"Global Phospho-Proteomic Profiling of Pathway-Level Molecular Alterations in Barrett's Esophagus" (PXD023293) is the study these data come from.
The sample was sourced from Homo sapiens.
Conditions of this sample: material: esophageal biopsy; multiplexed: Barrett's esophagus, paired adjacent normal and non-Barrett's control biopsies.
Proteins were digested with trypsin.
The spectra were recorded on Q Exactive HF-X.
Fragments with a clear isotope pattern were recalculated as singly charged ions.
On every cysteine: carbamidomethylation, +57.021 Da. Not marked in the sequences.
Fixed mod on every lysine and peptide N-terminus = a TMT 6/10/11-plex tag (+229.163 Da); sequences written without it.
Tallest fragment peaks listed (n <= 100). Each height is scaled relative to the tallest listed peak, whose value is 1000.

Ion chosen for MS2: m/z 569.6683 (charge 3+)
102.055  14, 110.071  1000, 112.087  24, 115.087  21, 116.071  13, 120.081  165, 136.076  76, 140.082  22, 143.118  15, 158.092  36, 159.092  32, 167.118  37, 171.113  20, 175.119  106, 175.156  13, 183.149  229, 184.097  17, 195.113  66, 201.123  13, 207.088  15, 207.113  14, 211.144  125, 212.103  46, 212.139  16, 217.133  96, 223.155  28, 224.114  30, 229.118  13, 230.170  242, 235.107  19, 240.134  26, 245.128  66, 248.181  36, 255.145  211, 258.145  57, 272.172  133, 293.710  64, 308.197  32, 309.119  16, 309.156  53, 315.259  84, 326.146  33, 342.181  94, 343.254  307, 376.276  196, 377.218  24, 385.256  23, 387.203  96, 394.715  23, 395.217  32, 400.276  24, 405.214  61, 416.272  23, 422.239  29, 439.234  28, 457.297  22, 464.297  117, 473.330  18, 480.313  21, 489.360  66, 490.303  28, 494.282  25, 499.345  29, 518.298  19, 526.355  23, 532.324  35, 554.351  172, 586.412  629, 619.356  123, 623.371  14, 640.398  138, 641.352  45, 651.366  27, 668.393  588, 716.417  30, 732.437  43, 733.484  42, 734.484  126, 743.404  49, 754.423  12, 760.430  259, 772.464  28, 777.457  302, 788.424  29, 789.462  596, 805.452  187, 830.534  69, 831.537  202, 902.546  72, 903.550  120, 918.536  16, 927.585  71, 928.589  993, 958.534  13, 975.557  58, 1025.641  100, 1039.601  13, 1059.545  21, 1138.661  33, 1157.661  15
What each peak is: 175.119 [y1+] | 272.172 [y2+] | 385.256 [y3+] | 532.324 [y4+] | 619.356 [y5+] | 732.437 [y6+] | 789.462 [y7+] | 902.546 [y8+] | 1039.601 [y9+] | 343.254 [b1+] | 554.351 [b3+] | 668.393 [b4+] | 805.452 [b5+] | 918.536 [b6+] | 975.557 [b7+] | 158.092 [y1-NH3+] | 255.145 [y2-NH3+] | 651.366 [b4-NH3+] | 788.424 [b5-NH3+] | 394.715 [b5-NH3++] | 958.534 [b7-NH3+] | 1157.661 [b9-H2O+] | 315.259 [a1+] | 526.355 [a3+] | 640.398 [a4+] | 777.457 [a5+] | 143.118 [internal IG-CO] | 171.113 [internal IG] | 183.149 [internal IP-CO] | 201.123 [internal IS] | 207.113 [internal SF-CO] | 211.144 [internal IP] | 212.103 [internal PN] | 235.107 [internal SF] | 240.134 [internal GIS-H2O] | 258.145 [internal GIS] | 326.146 [internal PNN] | 405.214 [internal GISF] | 110.071 [Imm-H] | 112.087 [Imm-R-NH3] | 120.081 [Imm-F] | 230.170 [intact tag]
Sequences that fit:
* LPNNHIGISFIPR - 99%
Precursor error: +0.0 ppm
Cleavages seen: 11 of 12
Source protein: Filamin-B (FLNB, O75369)
Species: Homo sapiens
Observed mass: 1705.983 Da
Residues the ladder does not order: P2-N3